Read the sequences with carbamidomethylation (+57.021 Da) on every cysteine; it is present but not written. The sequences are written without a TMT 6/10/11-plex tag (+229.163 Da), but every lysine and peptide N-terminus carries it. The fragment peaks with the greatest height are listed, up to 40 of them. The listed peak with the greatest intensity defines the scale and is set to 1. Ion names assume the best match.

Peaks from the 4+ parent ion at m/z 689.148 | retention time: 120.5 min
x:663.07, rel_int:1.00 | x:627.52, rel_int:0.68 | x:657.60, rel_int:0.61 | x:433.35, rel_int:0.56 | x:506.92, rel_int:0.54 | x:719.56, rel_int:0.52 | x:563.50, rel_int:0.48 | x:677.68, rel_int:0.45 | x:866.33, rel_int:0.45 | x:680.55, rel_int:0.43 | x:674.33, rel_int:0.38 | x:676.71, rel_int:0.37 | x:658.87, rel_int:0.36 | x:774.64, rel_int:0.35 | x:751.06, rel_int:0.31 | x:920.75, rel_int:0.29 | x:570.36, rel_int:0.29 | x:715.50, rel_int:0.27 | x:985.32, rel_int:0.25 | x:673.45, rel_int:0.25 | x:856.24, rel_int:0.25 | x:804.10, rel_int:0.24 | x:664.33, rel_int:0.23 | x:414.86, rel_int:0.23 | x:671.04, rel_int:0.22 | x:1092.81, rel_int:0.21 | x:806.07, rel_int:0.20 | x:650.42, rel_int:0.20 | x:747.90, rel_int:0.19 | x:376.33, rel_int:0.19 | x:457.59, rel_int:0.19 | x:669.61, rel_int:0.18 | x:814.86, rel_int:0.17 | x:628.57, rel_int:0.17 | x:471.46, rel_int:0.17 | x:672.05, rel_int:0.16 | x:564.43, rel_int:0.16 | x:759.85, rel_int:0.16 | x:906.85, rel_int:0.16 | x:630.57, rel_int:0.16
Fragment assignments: 376.33 is y1 +K; 433.35 is y2 +G; 570.36 is y3 +H; 630.57 is y9^2+; 658.87 is y10^2+ +G; 715.50 is y11^2+ +L; 751.06 is y12^2+ +A; 814.86 is y13^2+ +Q; 906.85 is y15^2+ +AL; 506.92 is b5^2+; 563.50 is b6^2+ +L; 627.52 is b7^2+ +Q; 663.07 is b8^2+ +A; 719.56 is b9^2+ +L; 747.90 is b10^2+ +G; 856.24 is b12^2+ +SE; 920.75 is b13^2+ +E; 985.32 is b14^2+ +E; 1092.81 is b16^2+ +TN; 774.64 is b17^3+ +H; 806.07 is y13-H2O^2+; 414.86 is b3^2+ or y9-H2O^3+; 471.46 is b4^2+ or y11-H2O^3+
Top candidate: KLQLALQALGSEEETNHGK (confident, 99%)
Modifications: only the fixed ones
Formula: C112[13C]12H208N29[15N]3O37
Theoretical neutral mass: 2752.5692 Da
Explained intensity: 62%
Cleavages seen: 13 of 18
Protein match: Liprin-beta-1 (PPFIBP1, Q86W92)
Position in protein: 700-718
Taxon: Homo sapiens
Measured neutral mass: 2752.563 Da
Residues the ladder does not order: K1-L4, S11-E12, T15-N16

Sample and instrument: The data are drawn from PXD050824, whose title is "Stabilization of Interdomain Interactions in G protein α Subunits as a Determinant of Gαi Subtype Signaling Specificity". Derived from Homo sapiens. Proximity-labeling proteomics compared the interaction partners of the closely related G protein subunits Gαi1 and Gαi2 to explain why Gαi1 engages targets such as PDZ-RhoGEF more strongly. Labeled proteins were digested on bead, multiplexed with TMT 11-plex and fractionated, so each run mixes all conditions. The digestion used trypsin. Mass spectrometer Orbitrap Fusion, fragmentation CID. MS2 resolution: low (0.5 m/z tolerance).